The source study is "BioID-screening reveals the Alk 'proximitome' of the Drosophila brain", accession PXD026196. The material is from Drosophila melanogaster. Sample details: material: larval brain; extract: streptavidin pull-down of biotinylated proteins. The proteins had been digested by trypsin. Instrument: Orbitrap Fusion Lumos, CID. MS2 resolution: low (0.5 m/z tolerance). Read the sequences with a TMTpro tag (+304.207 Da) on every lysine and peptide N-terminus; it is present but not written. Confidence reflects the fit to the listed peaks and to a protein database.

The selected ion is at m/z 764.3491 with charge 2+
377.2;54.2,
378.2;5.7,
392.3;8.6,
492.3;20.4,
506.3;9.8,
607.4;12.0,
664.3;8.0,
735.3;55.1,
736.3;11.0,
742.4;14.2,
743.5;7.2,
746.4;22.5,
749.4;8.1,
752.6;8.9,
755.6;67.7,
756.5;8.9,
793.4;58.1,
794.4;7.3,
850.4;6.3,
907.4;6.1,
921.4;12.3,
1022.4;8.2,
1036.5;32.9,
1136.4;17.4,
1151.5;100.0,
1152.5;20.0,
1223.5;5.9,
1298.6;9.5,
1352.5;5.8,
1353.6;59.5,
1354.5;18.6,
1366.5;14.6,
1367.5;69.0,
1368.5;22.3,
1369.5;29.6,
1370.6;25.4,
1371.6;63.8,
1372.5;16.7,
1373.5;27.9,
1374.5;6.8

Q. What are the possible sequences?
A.
1. SNTGEGGEDSDR (prob. 99%)

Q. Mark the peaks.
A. 1151.5 (b9), 755.6 (precursor-H2O^2), 1353.6 (b11), 793.4 (b5), 735.3 (y7), 377.2 (y3), 1036.5 (b8), 492.3 (y4), 1152.5 (b9 iso1), 1354.5 (b11 iso1), 1136.4 (y11), 921.4 (y9), 607.4 (b3), 736.3 (y7 iso1), 506.3 (b2), 392.3 (b1), 1022.4 (y10), 664.3 (b4), 794.4 (b5 iso1), 850.4 (b6), 907.4 (b7), 378.2 (y3 iso1)